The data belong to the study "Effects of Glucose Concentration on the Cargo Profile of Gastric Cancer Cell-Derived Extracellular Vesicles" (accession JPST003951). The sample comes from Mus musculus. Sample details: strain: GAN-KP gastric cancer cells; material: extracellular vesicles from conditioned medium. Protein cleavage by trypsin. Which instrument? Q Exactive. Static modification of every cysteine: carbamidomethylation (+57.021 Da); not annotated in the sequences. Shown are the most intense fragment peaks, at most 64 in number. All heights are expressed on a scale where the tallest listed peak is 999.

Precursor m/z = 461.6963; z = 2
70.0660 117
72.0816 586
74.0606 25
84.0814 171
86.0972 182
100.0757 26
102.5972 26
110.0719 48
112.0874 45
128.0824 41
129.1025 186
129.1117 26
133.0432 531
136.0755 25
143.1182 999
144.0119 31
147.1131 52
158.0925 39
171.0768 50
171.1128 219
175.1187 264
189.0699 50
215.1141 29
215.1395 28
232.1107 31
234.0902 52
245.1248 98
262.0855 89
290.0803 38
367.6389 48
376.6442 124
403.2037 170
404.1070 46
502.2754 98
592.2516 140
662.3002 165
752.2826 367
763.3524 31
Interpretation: AVCECQR, moderate
Precursor neutral mass: 921.378 Da
Assigned peaks: {"175.1187": "y1 +R", "592.2516": "y4 +ECQ", "752.2826": "y5 +C", "376.6442": "y5++", "171.1128": "b2 +AV", "158.0925": "y1-NH3", "367.6389": "y5-H2O++", "143.1182": "a2", "262.0855": "int(CE-CO)", "290.0803": "int(CE)", "72.0816": "immonium V", "112.0874": "immonium R-NH3", "133.0432": "immonium C(cam)"}